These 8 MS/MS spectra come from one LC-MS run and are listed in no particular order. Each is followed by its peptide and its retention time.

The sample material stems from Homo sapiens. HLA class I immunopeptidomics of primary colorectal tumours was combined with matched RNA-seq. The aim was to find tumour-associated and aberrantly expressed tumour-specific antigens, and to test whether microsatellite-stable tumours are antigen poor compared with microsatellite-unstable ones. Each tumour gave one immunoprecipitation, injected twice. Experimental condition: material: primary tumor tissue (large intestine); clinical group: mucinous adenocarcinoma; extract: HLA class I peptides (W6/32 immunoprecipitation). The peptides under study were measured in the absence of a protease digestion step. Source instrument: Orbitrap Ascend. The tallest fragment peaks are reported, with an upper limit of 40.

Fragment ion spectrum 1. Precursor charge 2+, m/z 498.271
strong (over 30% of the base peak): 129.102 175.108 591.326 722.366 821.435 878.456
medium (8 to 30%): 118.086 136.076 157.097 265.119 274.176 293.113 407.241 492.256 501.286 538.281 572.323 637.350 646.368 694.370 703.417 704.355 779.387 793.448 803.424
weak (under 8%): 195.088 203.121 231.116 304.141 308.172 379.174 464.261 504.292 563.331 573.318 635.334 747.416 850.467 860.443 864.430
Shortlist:
#1 SPHGLVMVGV - very high
What each peak is:
m/z 118.086: y1
m/z 175.108: y2
m/z 274.176: y3
m/z 379.174: b4
m/z 492.256: b5
m/z 591.326: b6
m/z 722.366: b7
m/z 821.435: b8
m/z 878.456: b9
m/z 304.141: b3-H2O
m/z 573.318: b6-H2O
m/z 704.355: b7-H2O
m/z 803.424: b8-H2O
m/z 860.443: b9-H2O
m/z 157.097: a2
m/z 464.261: a5
m/z 563.331: a6
m/z 694.370: a7
m/z 850.467: a9
m/z 195.088: int. HG
m/z 203.121: int. VM-CO
m/z 231.116: int. VM
m/z 308.172: int. HGL
m/z 407.241: int. HGLV
m/z 504.292: int. PHGLV
m/z 635.334: int. PHGLVM
Retention time: 74.8 min

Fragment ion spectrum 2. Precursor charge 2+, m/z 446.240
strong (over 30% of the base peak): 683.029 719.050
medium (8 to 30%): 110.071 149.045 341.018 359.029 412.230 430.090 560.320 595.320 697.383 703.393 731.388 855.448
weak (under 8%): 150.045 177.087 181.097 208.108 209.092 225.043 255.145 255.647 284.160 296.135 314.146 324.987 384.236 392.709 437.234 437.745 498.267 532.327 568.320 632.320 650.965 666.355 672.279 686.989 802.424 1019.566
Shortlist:
#1 QPAPAIHSA - very high
What each peak is:
m/z 177.087: y2
m/z 314.146: y3
m/z 498.267: y5
m/z 595.320: y6
m/z 666.355: y7
m/z 802.424: b8
m/z 296.135: y3-H2O
m/z 208.108: b2-H2O
m/z 209.092: b2-NH3
m/z 560.320: b6-H2O
m/z 697.383: b7-H2O
m/z 392.709: b8-H2O++
m/z 437.234: precursor-H2O++
m/z 110.071: imm H
Retention time: 24.2 min

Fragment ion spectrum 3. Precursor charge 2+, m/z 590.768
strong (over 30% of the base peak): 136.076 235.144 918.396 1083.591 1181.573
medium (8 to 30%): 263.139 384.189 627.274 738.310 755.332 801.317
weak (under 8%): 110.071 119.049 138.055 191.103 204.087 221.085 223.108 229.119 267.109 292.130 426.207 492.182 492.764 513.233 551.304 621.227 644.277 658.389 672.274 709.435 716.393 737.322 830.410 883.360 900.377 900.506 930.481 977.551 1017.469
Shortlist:
#1 YVYQNEHEV - very high
What each peak is:
m/z 384.189: y3
m/z 513.233: y4
m/z 627.274: y5
m/z 755.332: y6
m/z 918.396: y7
m/z 1017.469: y8
m/z 263.139: b2
m/z 426.207: b3
m/z 229.119: y2-H2O
m/z 737.322: y6-H2O
m/z 738.310: y6-NH3
m/z 900.377: y7-H2O
m/z 235.144: a2
m/z 267.109: int. EH
m/z 292.130: int. YQ
m/z 110.071: imm H
m/z 136.076: imm Y
Retention time: 39.6 min

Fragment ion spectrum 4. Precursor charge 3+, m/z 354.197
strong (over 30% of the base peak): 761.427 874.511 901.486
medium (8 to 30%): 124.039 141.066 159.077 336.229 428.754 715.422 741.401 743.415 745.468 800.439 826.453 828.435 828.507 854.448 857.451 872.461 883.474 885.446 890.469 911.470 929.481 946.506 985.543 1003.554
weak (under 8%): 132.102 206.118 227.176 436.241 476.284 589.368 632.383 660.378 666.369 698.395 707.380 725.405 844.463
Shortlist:
#1 GEERLRSTI - very high
What each peak is:
m/z 132.102: y1
m/z 476.284: y4
m/z 589.368: y5
m/z 745.468: y6
m/z 874.511: y7
m/z 1003.554: y8
m/z 741.401: b6
m/z 828.435: b7
m/z 929.481: b8
m/z 428.754: y7-H2O++
m/z 985.543: y8-H2O
m/z 911.470: b8-H2O
m/z 159.077: a2
m/z 800.439: a7
m/z 901.486: a8
Retention time: 34.1 min

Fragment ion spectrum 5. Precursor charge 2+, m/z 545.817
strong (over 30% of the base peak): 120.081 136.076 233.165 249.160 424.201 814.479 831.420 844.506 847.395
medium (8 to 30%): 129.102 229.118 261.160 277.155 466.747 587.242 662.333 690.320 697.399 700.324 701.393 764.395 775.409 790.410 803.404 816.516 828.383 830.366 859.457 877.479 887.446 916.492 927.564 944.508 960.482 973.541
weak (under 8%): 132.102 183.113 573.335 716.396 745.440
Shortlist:
#1 YLLQRAVEV - very high
What each peak is:
m/z 573.335: y5
m/z 701.393: y6
m/z 814.479: y7
m/z 927.564: y8
m/z 277.155: b2
m/z 745.440: b6
m/z 844.506: b7
m/z 973.541: b8
m/z 229.118: y2-H2O
m/z 249.160: a2
m/z 136.076: imm Y
Retention time: 75.5 min

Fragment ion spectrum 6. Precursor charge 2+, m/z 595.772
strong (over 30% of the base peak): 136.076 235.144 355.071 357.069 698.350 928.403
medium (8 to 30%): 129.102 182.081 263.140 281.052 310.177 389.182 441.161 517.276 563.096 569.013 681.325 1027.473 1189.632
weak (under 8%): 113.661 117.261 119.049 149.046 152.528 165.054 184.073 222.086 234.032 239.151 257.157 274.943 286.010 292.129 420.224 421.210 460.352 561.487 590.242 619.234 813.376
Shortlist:
#1 YVDDPYQKY - very high
What each peak is:
m/z 182.081: y1
m/z 310.177: y2
m/z 698.350: y5
m/z 813.376: y6
m/z 928.403: y7
m/z 1027.473: y8
m/z 263.140: b2
m/z 590.242: b5
m/z 420.224: y3-H2O
m/z 421.210: y3-NH3
m/z 681.325: y5-NH3
m/z 235.144: a2
m/z 292.129: int. YQ
m/z 389.182: int. PYQ
m/z 517.276: int. PYQK
m/z 136.076: imm Y
Retention time: 49.5 min

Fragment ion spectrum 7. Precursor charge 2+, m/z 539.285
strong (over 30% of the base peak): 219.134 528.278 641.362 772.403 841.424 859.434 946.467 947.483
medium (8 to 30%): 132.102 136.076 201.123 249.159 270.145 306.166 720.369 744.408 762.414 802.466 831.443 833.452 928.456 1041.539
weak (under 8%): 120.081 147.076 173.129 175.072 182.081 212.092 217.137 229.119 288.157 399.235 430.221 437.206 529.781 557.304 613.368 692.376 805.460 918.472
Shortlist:
#1 REIEIMSSL - very high
What each peak is:
m/z 132.102: y1
m/z 219.134: y2
m/z 306.166: y3
m/z 437.206: y4
m/z 399.235: b3
m/z 528.278: b4
m/z 641.362: b5
m/z 772.403: b6
m/z 859.434: b7
m/z 430.221: b7++
m/z 946.467: b8
m/z 201.123: y2-H2O
m/z 288.157: y3-H2O
m/z 841.424: b7-H2O
m/z 928.456: b8-H2O
m/z 613.368: a5
m/z 744.408: a6
m/z 831.443: a7
m/z 918.472: a8
m/z 147.076: int. SS-CO
m/z 175.072: int. SS
Retention time: 82.6 min

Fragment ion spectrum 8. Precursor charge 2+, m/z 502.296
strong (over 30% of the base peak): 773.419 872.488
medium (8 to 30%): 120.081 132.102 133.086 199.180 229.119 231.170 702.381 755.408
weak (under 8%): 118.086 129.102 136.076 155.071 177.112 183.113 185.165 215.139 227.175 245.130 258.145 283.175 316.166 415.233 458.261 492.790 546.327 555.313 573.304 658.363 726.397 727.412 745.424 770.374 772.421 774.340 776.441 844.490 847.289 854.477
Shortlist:
#1 KESIPFAVI - very high
What each peak is:
m/z 132.102: y1
m/z 231.170: y2
m/z 546.327: y5
m/z 258.145: b2
m/z 458.261: b4
m/z 555.313: b5
m/z 702.381: b6
m/z 773.419: b7
m/z 872.488: b8
m/z 755.408: b7-H2O
m/z 854.477: b8-H2O
m/z 745.424: a7
m/z 844.490: a8
m/z 245.130: int. PF
m/z 316.166: int. PFA
m/z 415.233: int. PFAV
m/z 120.081: imm F
Retention time: 94.4 min